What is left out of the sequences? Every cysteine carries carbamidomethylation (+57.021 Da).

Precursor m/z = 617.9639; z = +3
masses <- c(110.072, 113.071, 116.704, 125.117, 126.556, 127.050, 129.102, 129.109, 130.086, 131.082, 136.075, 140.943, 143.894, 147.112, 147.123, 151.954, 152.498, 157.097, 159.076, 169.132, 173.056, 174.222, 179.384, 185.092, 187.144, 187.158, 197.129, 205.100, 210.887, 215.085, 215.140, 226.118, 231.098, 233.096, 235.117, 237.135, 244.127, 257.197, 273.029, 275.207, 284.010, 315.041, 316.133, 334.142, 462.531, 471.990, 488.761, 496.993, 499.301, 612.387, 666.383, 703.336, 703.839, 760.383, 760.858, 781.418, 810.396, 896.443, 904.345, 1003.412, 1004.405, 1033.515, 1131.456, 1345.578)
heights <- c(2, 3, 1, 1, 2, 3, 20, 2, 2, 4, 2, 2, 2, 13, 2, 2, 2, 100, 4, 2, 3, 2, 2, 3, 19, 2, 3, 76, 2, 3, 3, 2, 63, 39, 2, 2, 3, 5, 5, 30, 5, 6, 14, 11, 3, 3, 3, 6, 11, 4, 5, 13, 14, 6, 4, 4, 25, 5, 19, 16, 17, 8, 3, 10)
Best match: TMTIGESVHDDLYDKK
ID confidence: 0.99
Calculated monoisotopic mass: 1850.8720 Da
Precursor mass error: -1.2 ppm
Cleavages seen: 9 of 15
From protein: Pre-rRNA-processing protein TSR1 homolog (TSR1, Q2NL82)
Location: 447-462
Order taken from the database: T1-M2, G5-V8, L12-D14
Identified fragments:
imm H: 110.072
y1-H2O: 129.102
y1-NH3: 130.086
imm Y: 136.075
y1: 147.112
a2: 205.100
b2-H2O: 215.085
b2: 233.096
y2-H2O: 257.197
y2: 275.207
b3-H2O: 316.133
b3: 334.142
y5: 666.383
y12++: 703.336
y12++ isotope: 703.839
y6: 781.418
y14++: 810.396
y7: 896.443
y8: 1033.515

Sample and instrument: The sample was taken from Homo sapiens. MS/MS fragmentation: HCD.